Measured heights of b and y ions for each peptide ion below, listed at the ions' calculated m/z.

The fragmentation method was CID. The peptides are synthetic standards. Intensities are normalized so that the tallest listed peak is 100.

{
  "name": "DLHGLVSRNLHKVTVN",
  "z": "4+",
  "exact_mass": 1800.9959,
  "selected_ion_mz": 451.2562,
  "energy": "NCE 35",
  "msms": [[133.061,9,"y1"],[212.103,1,"b4²⁺"],[229.118,8,"b2"],[232.129,1,"y2"],[233.138,1,"y6³⁺"],[268.645,1,"b5²⁺"],[280.674,1,"y5²⁺"],[308.847,1,"y8³⁺"],[318.179,1,"b6²⁺"],[333.177,1,"y3"],[349.203,4,"y6²⁺"],[361.695,2,"b7²⁺"],[366.177,12,"b3"],[369.209,1,"b10³⁺"],[405.745,11,"y7²⁺"],[414.895,17,"b11³⁺"],[422.914,69,"y11³⁺"],[457.593,2,"b12³⁺"],[460.609,1,"y12³⁺"],[479.616,39,"y13³⁺"],[490.616,3,"b13³⁺"],[496.767,4,"b9²⁺"],[524.299,15,"b14³⁺"],[536.283,4,"b5"],[540.817,1,"y9²⁺"],[553.309,10,"b10²⁺"],[557.321,100,"b15³⁺"],[560.340,11,"y5"],[562.997,28,"y15³⁺"],[584.333,5,"y10²⁺"],[621.839,5,"b11²⁺"],[633.867,3,"y11²⁺"],[635.351,1,"b6"],[685.886,2,"b12²⁺"],[690.410,1,"y12²⁺"],[697.399,1,"y6"],[718.920,3,"y13²⁺"],[722.383,2,"b7"],[735.420,4,"b13²⁺"],[787.450,1,"y14²⁺"],[835.478,1,"b15²⁺"],[878.484,1,"b8"],[992.527,1,"b9"],[1105.611,1,"b10"],[1242.670,1,"b11"]]
}

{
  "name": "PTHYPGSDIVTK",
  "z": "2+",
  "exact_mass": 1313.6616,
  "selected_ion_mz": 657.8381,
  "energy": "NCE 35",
  "msms": [[199.108,1,"b2"],[248.160,2,"y2"],[327.156,1,"b6²⁺"],[331.690,1,"y6²⁺"],[336.167,6,"b3"],[347.229,1,"y3"],[360.200,1,"y7²⁺"],[428.185,1,"b8²⁺"],[460.313,8,"y4"],[484.727,2,"b9²⁺"],[490.258,2,"y9²⁺"],[499.230,27,"b4"],[534.261,1,"b10²⁺"],[558.788,45,"y10²⁺"],[575.340,2,"y5"],[584.785,3,"b11²⁺"],[596.283,2,"b5"],[609.312,8,"y11²⁺"],[653.304,1,"b6"],[662.372,1,"y6"],[719.393,3,"y7"],[740.336,1,"b7"],[816.446,100,"y8"],[855.363,6,"b8"],[968.447,3,"b9"],[979.509,26,"y9"],[1067.516,6,"b10"],[1116.568,4,"y10"],[1168.563,4,"b11"],[1217.616,1,"y11"]]
}

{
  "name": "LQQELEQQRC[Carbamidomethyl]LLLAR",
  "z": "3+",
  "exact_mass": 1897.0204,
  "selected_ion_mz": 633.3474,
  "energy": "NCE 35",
  "msms": [[180.124,1,"y3²⁺"],[236.666,1,"y4²⁺"],[242.150,6,"b2"],[246.156,1,"y2"],[293.208,1,"y5²⁺"],[359.240,1,"y3"],[370.208,1,"b3"],[451.274,1,"y7²⁺"],[472.324,1,"y4"],[499.251,1,"b4"],[515.303,3,"y8²⁺"],[577.302,1,"b9²⁺"],[579.332,6,"y9²⁺"],[585.408,1,"y5"],[612.335,2,"b5"],[643.854,8,"y10²⁺"],[657.317,1,"b10²⁺"],[700.396,10,"y11²⁺"],[713.859,1,"b11²⁺"],[741.378,1,"b6"],[745.439,1,"y6"],[764.917,17,"y12²⁺"],[770.401,1,"b12²⁺"],[826.943,1,"b13²⁺"],[828.946,100,"y13²⁺"],[862.462,1,"b14²⁺"],[869.436,1,"b7"],[892.975,2,"y14²⁺"],[901.540,1,"y7"],[997.495,1,"b8"],[1029.599,1,"y8"],[1153.596,1,"b9"],[1286.700,1,"y10"]]
}

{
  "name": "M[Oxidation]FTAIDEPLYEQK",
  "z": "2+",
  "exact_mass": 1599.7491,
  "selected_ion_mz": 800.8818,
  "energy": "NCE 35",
  "msms": [[275.171,4,"y2"],[295.111,22,"b2"],[389.211,12,"y6²⁺"],[396.159,13,"b3"],[404.214,12,"y3"],[467.196,19,"b4"],[511.245,1,"y8²⁺"],[567.277,19,"y4"],[580.280,34,"b5"],[603.306,3,"y10²⁺"],[653.830,8,"y11²⁺"],[680.361,3,"y5"],[695.307,21,"b6"],[727.364,14,"y12²⁺"],[777.414,84,"y6"],[824.349,31,"b7"],[906.457,31,"y7"],[921.402,4,"b8"],[1021.484,100,"y8"],[1034.486,15,"b9"],[1134.568,42,"y9"],[1197.550,28,"b10"],[1205.605,30,"y10"],[1306.652,22,"y11"],[1326.592,11,"b11"],[1454.651,23,"b12"]]
}

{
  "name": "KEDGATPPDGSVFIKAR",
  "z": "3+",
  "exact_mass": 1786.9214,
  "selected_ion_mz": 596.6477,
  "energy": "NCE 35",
  "msms": [[175.119,2,"y1"],[187.090,1,"b3²⁺"],[244.171,3,"y4²⁺"],[246.156,7,"y2"],[251.119,1,"b5²⁺"],[258.145,5,"b2"],[317.705,22,"y5²⁺"],[350.169,1,"b7²⁺"],[367.240,12,"y6²⁺"],[373.172,14,"b3"],[374.251,27,"y3"],[410.756,7,"y7²⁺"],[430.193,7,"b4"],[439.266,63,"y8²⁺"],[456.209,7,"b9²⁺"],[487.335,36,"y4"],[496.780,7,"y9²⁺"],[501.230,10,"b5"],[528.236,4,"b11²⁺"],[545.306,32,"y10²⁺"],[577.770,5,"b12²⁺"],[593.833,1,"y11²⁺"],[602.278,18,"b6"],[634.404,91,"y5"],[644.356,27,"y12²⁺"],[651.304,3,"b13²⁺"],[679.875,4,"y13²⁺"],[699.331,10,"b7"],[707.846,2,"b14²⁺"],[708.386,45,"y14²⁺"],[733.472,14,"y6"],[765.899,47,"y15²⁺"],[796.384,1,"b8"],[807.412,5,"b16²⁺"],[820.504,6,"y7"],[830.420,100,"y16²⁺"],[877.525,18,"y8"],[911.411,19,"b9"],[968.432,4,"b10"],[992.552,13,"y9"],[1055.464,12,"b11"],[1089.605,19,"y10"],[1154.532,9,"b12"],[1186.658,9,"y11"],[1287.706,1,"y12"],[1301.601,2,"b13"],[1414.685,1,"b14"],[1415.764,1,"y14"]]
}

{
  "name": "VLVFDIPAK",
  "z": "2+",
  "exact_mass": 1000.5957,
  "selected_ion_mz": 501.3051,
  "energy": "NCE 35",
  "msms": [[147.113,1,"y1"],[213.160,35,"b2"],[218.150,1,"y2"],[272.160,1,"y5²⁺"],[312.228,13,"b3"],[315.203,58,"y3"],[395.229,7,"y7²⁺"],[428.287,22,"y4"],[451.771,3,"y8²⁺"],[459.297,7,"b4"],[543.314,19,"y5"],[574.324,17,"b5"],[687.408,40,"b6"],[690.382,43,"y6"],[784.460,1,"b7"],[789.451,100,"y7"],[855.497,3,"b8"],[902.535,4,"y8"]]
}

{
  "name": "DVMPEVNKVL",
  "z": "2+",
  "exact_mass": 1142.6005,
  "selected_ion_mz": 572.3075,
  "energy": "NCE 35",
  "msms": [[215.103,5,"b2"],[231.170,3,"y2"],[346.143,7,"b3"],[351.213,1,"y6²⁺"],[359.265,3,"y3"],[399.740,8,"y7²⁺"],[443.196,6,"b4"],[457.226,32,"b8²⁺"],[465.260,19,"y8²⁺"],[473.308,4,"y4"],[506.760,100,"b9²⁺"],[514.794,29,"y9²⁺"],[572.238,1,"b5"],[572.377,1,"y5"],[671.307,4,"b6"],[701.419,3,"y6"],[785.350,11,"b7"],[798.472,22,"y7"],[913.445,11,"b8"],[929.512,4,"y8"],[1012.513,18,"b9"],[1028.581,1,"y9"]]
}

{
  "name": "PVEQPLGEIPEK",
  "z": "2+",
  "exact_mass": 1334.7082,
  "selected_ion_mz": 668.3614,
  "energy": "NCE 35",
  "msms": [[197.128,4,"b2"],[276.155,2,"y2"],[326.171,11,"b3"],[373.208,35,"y3"],[393.224,1,"y7²⁺"],[441.750,5,"y8²⁺"],[454.230,26,"b4"],[486.292,19,"y4"],[505.779,1,"y9²⁺"],[551.282,2,"b5"],[570.301,3,"y10²⁺"],[615.335,4,"y5"],[619.835,3,"y11²⁺"],[664.366,1,"b6"],[672.356,2,"y6"],[721.388,1,"b7"],[785.440,4,"y7"],[850.430,15,"b8"],[882.493,100,"y8"],[963.515,34,"b9"],[1010.552,14,"y9"],[1060.567,2,"b10"],[1139.594,38,"y10"],[1189.610,4,"b11"],[1238.663,5,"y11"]]
}

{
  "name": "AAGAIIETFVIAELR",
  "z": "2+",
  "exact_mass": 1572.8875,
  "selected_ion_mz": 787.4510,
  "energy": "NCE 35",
  "msms": [[271.140,11,"b4"],[288.203,14,"y2"],[384.224,27,"b5"],[417.246,28,"y3"],[424.255,1,"y7²⁺"],[488.283,45,"y4"],[497.308,16,"b6"],[595.843,1,"y10²⁺"],[601.367,34,"y5"],[626.351,15,"b7"],[652.385,7,"y11²⁺"],[700.435,34,"y6"],[716.414,4,"y13²⁺"],[727.398,16,"b8"],[751.932,1,"y14²⁺"],[847.504,39,"y7"],[874.467,15,"b9"],[948.551,43,"y8"],[973.535,25,"b10"],[1077.594,68,"y9"],[1086.619,30,"b11"],[1157.656,24,"b12"],[1190.678,100,"y10"],[1286.699,11,"b13"],[1303.762,20,"y11"],[1374.799,1,"y12"],[1399.783,8,"b14"]]
}

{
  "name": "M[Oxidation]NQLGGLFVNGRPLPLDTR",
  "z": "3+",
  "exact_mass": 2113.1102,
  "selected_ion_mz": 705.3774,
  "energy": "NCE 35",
  "msms": [[262.086,7,"b2"],[276.167,23,"y2"],[301.169,2,"y5²⁺"],[390.144,20,"b3"],[391.194,5,"y3"],[406.237,1,"y7²⁺"],[484.288,3,"y8²⁺"],[503.228,20,"b4"],[504.278,7,"y4"],[512.799,5,"y9²⁺"],[560.250,6,"b5"],[569.820,7,"y10²⁺"],[601.330,12,"y5"],[617.271,2,"b6"],[619.354,8,"y11²⁺"],[652.332,11,"b12²⁺"],[692.888,64,"y12²⁺"],[700.859,1,"b13²⁺"],[714.414,3,"y6"],[730.355,5,"b7"],[749.430,12,"y13²⁺"],[757.401,5,"b14²⁺"],[777.941,32,"y14²⁺"],[805.927,4,"b15²⁺"],[811.467,9,"y7"],[862.994,100,"y16²⁺"],[919.983,44,"b17²⁺"],[927.023,25,"y17²⁺"],[967.568,3,"y8"],[970.507,5,"b18²⁺"],[976.492,4,"b9"],[984.045,16,"y18²⁺"],[1024.590,1,"y9"],[1090.535,1,"b10"],[1138.633,1,"y10"],[1147.556,1,"b11"],[1237.701,1,"y11"],[1303.658,2,"b12"],[1384.770,1,"y12"],[1513.794,1,"b14"],[1610.847,1,"b15"]]
}